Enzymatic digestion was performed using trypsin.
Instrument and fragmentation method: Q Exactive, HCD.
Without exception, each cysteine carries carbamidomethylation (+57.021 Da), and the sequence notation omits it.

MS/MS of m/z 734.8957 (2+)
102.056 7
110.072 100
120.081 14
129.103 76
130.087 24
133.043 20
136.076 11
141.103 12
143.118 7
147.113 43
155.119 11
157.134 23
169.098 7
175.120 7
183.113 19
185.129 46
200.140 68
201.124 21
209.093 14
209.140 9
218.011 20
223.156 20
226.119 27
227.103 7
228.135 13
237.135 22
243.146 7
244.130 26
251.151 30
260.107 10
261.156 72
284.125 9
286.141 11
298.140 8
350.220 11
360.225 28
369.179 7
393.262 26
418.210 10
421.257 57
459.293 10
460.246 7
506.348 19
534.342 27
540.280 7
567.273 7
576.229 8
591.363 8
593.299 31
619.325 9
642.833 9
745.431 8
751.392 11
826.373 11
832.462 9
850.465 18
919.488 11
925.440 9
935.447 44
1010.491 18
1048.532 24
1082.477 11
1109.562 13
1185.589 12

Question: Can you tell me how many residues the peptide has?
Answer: The peptide has 13 residues.

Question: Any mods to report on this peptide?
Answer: No modification to report.

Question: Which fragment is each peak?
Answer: 147.113 y_1 +K, 261.156 y_2 +N, 360.225 y_3 +V, 459.293 y_4 +V, 619.325 y_5 +C, 935.447 y_8 +GCV, 1048.532 y_9 +L, 1185.589 y_10 +H, 593.299 y_10 2+, 642.833 y_11 2+ +V, 185.129 b_2 +AL, 421.257 b_4 +VH, 534.342 b_5 +L, 591.363 b_6 +G, 751.392 b_7 +C, 850.465 b_8 +V, 1010.491 b_9 +C, 1109.562 b_10 +V, 129.103 y_1-H2O, 130.087 y_1-NH3, 243.146 y_2-H2O, 244.130 y_2-NH3, 157.134 a_2, 393.262 a_4, 506.348 a_5, 209.140 VH-CO internal, 223.156 HL-CO internal, 237.135 VH internal, 251.151 HL internal, 260.107 CV internal, 350.220 LVH internal, 110.072 imm. H, 133.043 imm. C(cam)

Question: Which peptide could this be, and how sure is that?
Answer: ALVHLGCVCVVNK
Estimated confidence: 99%
Also possible: none close

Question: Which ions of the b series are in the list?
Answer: b2, b4, b5, b6, b7, b8, b9 and b10.

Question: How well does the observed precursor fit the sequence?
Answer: The calculated m/z is 734.8918, so the error is +5.3 ppm.

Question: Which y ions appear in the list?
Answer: y1, y2, y3, y4, y5, y8, y9, y10 and y11.